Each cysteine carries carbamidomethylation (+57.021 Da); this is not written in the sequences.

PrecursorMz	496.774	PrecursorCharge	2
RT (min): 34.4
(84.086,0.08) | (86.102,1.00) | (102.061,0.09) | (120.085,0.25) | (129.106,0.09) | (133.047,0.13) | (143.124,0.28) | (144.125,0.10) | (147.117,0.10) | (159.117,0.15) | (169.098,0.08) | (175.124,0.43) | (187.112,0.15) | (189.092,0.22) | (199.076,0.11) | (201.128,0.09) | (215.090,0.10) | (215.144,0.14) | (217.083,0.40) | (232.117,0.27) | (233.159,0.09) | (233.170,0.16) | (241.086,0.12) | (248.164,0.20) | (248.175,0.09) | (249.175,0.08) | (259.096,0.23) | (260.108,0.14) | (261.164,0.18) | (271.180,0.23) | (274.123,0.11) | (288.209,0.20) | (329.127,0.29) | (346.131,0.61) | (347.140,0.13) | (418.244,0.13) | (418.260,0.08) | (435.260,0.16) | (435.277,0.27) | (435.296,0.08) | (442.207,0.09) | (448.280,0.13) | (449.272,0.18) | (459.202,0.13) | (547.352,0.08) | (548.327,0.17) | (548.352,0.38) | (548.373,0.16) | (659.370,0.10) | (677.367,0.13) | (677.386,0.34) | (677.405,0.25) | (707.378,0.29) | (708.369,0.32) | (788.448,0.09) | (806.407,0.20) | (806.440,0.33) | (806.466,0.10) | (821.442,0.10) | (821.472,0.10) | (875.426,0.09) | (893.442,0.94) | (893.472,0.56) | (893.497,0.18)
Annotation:
159.117 a2
169.098 b2-18
175.124 y1
187.112 b2
271.180 y2-17
288.209 y2
346.131 internal SEE
347.140 internal SEE+i
418.244 y3-17
435.277 y3
548.352 y4
659.370 y5-18
677.405 y5
788.448 y6-18
806.440 y6
893.472 y7
Call: VSEELFLR (0.99)
Chemical formula: C45H73N11O14
Calculated monoisotopic mass: 991.5338 Da
Share of listed intensity explained: 31%
Protein: Branched-chain-amino-acid aminotransferase (ilvE, O26004)
Taxon: Helicobacter pylori
Precursor neutral mass: 991.533 Da

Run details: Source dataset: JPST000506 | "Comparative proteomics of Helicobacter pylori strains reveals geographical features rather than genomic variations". Sample details: organism: Helicobacter pylori. Proteolysis: trypsin.